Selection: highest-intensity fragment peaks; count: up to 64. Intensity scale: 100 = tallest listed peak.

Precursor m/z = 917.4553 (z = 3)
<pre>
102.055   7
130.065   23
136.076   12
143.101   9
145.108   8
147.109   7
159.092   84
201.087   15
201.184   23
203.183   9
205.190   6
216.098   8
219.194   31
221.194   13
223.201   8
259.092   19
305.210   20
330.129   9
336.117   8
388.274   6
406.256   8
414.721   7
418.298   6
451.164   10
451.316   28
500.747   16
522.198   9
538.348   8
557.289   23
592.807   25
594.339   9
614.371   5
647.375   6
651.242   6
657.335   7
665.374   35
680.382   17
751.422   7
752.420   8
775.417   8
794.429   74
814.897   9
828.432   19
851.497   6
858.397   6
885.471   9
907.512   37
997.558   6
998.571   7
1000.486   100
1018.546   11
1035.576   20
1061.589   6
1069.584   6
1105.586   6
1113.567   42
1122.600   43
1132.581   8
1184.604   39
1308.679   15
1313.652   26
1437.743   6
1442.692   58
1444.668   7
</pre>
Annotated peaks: y4 680.382, y5 +N 794.429, y6 +I 907.512, y7 +Q 1035.576, y8 +S 1122.600, y9 +W 1308.679, b1 +[iTRAQ8plex]-T 406.256, b3 +ST 594.339, b4 +A 665.374, b5 +Y 828.432, b7 +GN[Deamidated] 1000.486, b8 +L 1113.567, b9 +A 1184.604, b10 +E 1313.652, b11 +E 1442.692, y7-NH3 1018.546, y8-NH3 1105.586, internal-AE 201.087, internal-SQ 216.098, internal-EE 259.092, internal-AEE 330.129, internal-YGN[Deamidated] 336.117, imm E 102.055, imm Y 136.076, imm W 159.092, tag ion 305.210
Proposed sequence: [iTRAQ8plex]-TSTAYGN[Deamidated]LAEEWSQINK[iTRAQ8plex]GGD
Confidence: 0.99
Alternatives: n/a
Modified residues: an iTRAQ 8-plex tag on the N-terminus, deamidation on N7 and an iTRAQ 8-plex tag on K17 | Molecular formula: C105[13C]14H184N30[15N]2O42 | Precursor error: -7.8 ppm | Intensity explained: 65% | Backbone bonds with an ion: 14 of 19 | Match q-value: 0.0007 | Protein: Uncharacterized protein (PHATR_46710, B5Y3J4) | Location: 629-648 | Taxon: Phaeodactylum tricornutum | Measured neutral mass: 2749.344 Da

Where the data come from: Sampled organism(s): Phaeodactylum tricornutum. Cleavage enzyme: trypsin. Recorded on LTQ Orbitrap Velos.